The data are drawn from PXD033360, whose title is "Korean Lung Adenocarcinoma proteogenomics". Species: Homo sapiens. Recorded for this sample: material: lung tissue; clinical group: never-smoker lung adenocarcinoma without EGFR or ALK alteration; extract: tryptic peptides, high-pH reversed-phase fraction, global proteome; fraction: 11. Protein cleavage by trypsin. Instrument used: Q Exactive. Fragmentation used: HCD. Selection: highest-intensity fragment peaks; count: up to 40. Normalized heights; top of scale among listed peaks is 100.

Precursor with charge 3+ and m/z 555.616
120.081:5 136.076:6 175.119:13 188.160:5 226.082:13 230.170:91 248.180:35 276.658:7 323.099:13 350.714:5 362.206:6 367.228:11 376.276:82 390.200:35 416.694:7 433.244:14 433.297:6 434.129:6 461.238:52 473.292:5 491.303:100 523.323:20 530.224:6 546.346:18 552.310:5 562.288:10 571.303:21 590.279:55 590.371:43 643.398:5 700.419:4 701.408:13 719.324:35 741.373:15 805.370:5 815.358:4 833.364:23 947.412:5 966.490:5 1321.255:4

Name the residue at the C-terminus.
K, lysine.

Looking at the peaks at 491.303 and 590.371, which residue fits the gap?
Delta = 99.068; match: valine (V) (residue mass 99.068).

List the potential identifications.
(tmt)-C(cam)AEENNQVDK(tmt)
Match probability: 0.99

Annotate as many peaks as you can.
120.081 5 unknown
136.076 6 unknown
175.119 13 unknown
188.160 5 unknown
226.082 13 unknown
230.170 91 intact tag
248.180 35 unknown
276.658 7 unknown
323.099 13 unknown
350.714 5 y4-H2O++
362.206 6 a1
367.228 11 unknown
376.276 82 y1
390.200 35 b1
416.694 7 unknown
433.244 14 a2
433.297 6 unknown
434.129 6 unknown
461.238 52 b2
473.292 5 y2-H2O
491.303 100 y2
523.323 20 unknown
530.224 6 unknown
546.346 18 unknown
552.310 5 unknown
562.288 10 a3
571.303 21 unknown
590.279 55 b3
590.371 43 y3
643.398 5 unknown
700.419 4 y4-H2O
701.408 13 y4-NH3
719.324 35 b4
741.373 15 unknown
805.370 5 a5
815.358 4 b5-H2O
833.364 23 b5
947.412 5 b6
966.490 5 unknown
1321.255 4 unknown